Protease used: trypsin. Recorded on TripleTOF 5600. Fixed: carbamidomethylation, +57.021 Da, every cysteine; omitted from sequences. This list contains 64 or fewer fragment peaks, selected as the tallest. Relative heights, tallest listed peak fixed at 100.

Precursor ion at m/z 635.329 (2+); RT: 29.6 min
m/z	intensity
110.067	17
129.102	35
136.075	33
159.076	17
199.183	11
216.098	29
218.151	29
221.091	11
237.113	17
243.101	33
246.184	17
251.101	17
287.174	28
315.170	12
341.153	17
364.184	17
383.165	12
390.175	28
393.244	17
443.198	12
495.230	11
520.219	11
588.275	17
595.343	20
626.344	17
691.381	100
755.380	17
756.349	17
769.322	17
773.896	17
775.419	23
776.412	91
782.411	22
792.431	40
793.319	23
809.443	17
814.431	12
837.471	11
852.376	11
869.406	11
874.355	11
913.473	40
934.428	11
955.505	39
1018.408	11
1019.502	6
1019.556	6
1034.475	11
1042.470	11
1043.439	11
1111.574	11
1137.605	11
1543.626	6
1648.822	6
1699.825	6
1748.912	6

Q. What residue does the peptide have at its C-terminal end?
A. Lysine, K.

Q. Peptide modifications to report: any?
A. No reportable modification.

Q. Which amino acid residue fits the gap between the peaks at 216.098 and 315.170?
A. They sit 99.072 apart, and that matches valine (V) (residue mass 99.068).

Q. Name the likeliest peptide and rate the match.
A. TGGVYTPGATFAK (99%)

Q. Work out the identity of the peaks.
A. 129.102: y1-H2O, 136.075: immonium Y, 159.076: b2, 216.098: b3, 218.151: y2, 287.174: a4, 315.170: b4, 691.381: y7, 792.431: y8, 955.505: y9, 1034.475: b11-H2O, 1111.574: y11

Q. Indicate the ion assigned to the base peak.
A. The ion at m/z 691.381 is y7, corresponding to the last 7 residues (PGATFAK), charge 1+.

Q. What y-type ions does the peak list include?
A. y2, y7, y8, y9 and y11.

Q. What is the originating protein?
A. Saccharopine dehydrogenase-like oxidoreductase (A0A8C1IM56), residues 446 to 458 (shared; other genes: 30).

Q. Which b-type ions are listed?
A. b2, b3 and b4.